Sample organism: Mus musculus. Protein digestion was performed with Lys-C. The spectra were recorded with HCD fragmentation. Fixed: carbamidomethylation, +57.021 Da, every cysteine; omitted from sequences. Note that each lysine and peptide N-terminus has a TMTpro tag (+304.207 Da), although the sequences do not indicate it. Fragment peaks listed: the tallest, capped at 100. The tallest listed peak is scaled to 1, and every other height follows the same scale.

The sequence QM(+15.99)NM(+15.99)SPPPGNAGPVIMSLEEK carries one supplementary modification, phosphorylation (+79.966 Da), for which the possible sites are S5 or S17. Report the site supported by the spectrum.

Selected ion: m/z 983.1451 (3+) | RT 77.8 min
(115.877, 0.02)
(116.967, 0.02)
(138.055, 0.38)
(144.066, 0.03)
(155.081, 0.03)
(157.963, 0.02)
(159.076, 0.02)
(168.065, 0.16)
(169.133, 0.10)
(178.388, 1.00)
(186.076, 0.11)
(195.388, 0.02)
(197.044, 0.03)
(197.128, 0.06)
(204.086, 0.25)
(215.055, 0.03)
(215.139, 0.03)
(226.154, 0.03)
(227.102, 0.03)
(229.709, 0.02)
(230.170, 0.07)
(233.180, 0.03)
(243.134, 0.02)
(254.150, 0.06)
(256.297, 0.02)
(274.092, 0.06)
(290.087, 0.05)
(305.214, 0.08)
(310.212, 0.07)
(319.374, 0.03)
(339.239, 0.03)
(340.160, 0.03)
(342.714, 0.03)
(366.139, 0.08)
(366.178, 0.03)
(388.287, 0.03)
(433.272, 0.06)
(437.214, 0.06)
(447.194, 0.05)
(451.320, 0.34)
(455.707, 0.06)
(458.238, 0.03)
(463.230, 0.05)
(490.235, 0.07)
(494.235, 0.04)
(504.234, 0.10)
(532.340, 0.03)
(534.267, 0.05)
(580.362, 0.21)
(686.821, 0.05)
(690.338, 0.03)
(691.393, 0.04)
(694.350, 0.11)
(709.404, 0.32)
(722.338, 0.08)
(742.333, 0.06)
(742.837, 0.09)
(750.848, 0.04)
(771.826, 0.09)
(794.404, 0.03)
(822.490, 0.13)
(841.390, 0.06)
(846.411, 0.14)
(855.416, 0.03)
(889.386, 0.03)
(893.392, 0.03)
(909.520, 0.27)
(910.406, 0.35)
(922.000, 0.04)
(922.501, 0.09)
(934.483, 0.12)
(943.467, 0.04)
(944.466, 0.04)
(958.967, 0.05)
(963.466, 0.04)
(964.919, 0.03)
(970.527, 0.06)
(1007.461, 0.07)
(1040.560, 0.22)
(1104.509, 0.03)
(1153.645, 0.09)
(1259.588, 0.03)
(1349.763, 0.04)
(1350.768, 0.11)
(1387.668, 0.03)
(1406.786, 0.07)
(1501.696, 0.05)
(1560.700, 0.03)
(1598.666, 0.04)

The evidence from y5 at 909.520, y6 at 1040.560 and y7 at 1153.645 fits S5 and not S17. site: S5 | peptide: QM(+15.99)NM(+15.99)S(+79.97)PPPGNAGPVIMSLEEK.

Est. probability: 0.99
Ion assignments: y1 at 451.320; y2 at 580.362; y3 at 709.404; y4 at 822.490; y5 at 909.520; y6 at 1040.560; y7 at 1153.645; y9 at 1349.763; y10 at 1406.786; y15^2 at 922.000; y16^2 at 970.527; b1 at 433.272; b3 at 694.350; b4 at 841.390; b12 at 1598.666; y3-18 at 691.393; b5-98 at 910.406; b6-98 at 1007.461; b7-98 at 1104.509; int. GPV at 254.150; int. PVI at 310.212; int. PGNA at 340.160; int. PPGN at 366.178; int. PPGNA at 437.214; int. PPPGN at 463.230; int. PPGNAG at 494.235; int. PPPGNA at 534.267; tag ion at 305.214; y15^2 iso1 at 922.501